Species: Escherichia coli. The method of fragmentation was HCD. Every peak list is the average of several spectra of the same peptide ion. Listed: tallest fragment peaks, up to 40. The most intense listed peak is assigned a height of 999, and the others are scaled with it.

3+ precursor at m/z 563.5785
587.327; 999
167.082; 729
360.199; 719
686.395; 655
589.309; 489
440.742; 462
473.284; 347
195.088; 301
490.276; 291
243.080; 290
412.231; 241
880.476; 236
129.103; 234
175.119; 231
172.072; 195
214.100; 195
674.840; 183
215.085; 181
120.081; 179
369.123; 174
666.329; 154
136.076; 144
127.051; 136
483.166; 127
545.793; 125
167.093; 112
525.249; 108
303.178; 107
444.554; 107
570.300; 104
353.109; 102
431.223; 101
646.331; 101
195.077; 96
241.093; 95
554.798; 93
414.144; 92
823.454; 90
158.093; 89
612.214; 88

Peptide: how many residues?
Its length is 16 residues.

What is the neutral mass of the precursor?
Subtract 1.00728 from the m/z and multiply the result by 3: 1687.714 Da.

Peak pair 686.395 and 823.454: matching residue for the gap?
Observed 137.059, residue mass 137.059, matched to histidine (H).

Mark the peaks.
158.09	y1-17
167.09	GH-28 internal
172.07	GN internal
175.12	y1
195.09	GH internal
215.09	a2
243.08	b2
303.18	y3
360.20	y4
412.23	y8^2
414.14	b4
440.74	y9^2
473.28	y5
483.17	b5-98
490.28	y10^2
545.79	y11-18^2
554.80	y11^2
570.30	y6-17
587.33	y6
589.31	y12-98^2
612.21	b6-98
646.33	y13-98^2
674.84	y14-98^2
686.40	y7
823.45	y8
880.48	y9

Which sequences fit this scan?
Q[Gln->pyro-Glu]MGNS[Phospho]EVGHVNLGAGR
Estimated confidence: 0.99

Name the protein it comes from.
2,3-bisphosphoglycerate-independent phosphoglycerate mutase (gpmI, P37689), residues 60 to 75.

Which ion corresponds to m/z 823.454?
The annotation at m/z 823.454 is y8, which stands for the last 8 residues (HVNLGAGR), charge 1+.